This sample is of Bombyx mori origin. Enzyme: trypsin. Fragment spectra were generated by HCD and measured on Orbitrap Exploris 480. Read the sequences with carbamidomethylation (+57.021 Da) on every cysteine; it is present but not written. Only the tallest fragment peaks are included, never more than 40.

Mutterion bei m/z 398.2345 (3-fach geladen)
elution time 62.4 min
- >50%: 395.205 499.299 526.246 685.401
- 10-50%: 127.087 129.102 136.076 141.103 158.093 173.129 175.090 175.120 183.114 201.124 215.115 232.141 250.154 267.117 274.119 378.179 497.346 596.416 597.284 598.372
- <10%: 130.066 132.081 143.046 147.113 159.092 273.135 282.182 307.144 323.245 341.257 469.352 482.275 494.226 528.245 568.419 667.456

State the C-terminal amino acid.
It is arginine (R).

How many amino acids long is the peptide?
A total of 11 residues.

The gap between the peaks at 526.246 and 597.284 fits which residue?
Difference 71.038, in line with alanine (A) (residue mass 71.037).

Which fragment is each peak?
{"175.120": "y1 +R", "232.141": "y2 +G", "395.205": "y3 +Y", "526.246": "y4 +M", "597.284": "y5 +A", "341.257": "b3 +KLV", "497.346": "b5 +VG", "596.416": "b6 +V", "667.456": "b7 +A", "158.093": "y1-NH3", "215.115": "y2-NH3", "378.179": "y3-NH3", "323.245": "b3-H2O", "469.352": "a5", "568.419": "a6", "136.076": "Y immonium"}

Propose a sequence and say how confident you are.
KLVVGVAMYGR
Est. probability: 99%
Not ruled out: none